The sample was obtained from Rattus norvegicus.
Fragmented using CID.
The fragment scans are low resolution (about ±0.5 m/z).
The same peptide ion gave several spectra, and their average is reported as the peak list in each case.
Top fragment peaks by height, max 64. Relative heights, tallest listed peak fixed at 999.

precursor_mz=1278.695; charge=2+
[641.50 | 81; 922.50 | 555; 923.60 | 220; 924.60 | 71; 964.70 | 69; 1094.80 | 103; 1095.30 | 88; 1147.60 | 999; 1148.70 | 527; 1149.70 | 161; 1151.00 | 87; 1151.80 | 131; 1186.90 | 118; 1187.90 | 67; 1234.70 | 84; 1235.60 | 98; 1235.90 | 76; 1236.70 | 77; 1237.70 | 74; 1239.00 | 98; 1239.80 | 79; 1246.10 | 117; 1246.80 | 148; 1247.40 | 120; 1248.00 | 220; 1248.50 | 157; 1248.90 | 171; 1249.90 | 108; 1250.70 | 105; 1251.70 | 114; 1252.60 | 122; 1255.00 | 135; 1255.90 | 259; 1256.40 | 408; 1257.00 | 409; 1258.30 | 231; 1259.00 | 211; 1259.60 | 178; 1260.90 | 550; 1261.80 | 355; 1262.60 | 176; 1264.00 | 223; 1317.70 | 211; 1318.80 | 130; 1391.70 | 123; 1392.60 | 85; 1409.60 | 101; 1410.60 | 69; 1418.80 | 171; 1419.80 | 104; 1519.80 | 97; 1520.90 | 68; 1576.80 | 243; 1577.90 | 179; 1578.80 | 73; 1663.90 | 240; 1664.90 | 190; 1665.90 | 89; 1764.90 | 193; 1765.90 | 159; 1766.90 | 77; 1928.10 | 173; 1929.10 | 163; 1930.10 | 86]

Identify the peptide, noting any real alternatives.
SPAIFIYTSGTTGLPKPAILSHER - very high

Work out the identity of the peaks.
1147.60 = y10; 922.50 = y8; 1260.90 = y11; 1148.70 = y10+i; 1261.80 = y11+i; 1576.80 = y15; 1663.90 = y16; 923.60 = y8+i; 1317.70 = y12; 1764.90 = y17; 1664.90 = y16+i; 1577.90 = y15+i; 1928.10 = y18; 1418.80 = y13; 1929.10 = y18+i; 1765.90 = y17+i; 1318.80 = y12+i; 1391.70 = b14-H2O; 1186.90 = y22²⁺; 1419.80 = y13+i; 1094.80 = y20²⁺; 1409.60 = b14; 1519.80 = y14; 1392.60 = b14-H2O+i; 1410.60 = b14+i; 964.70 = y18²⁺; 1520.90 = y14+i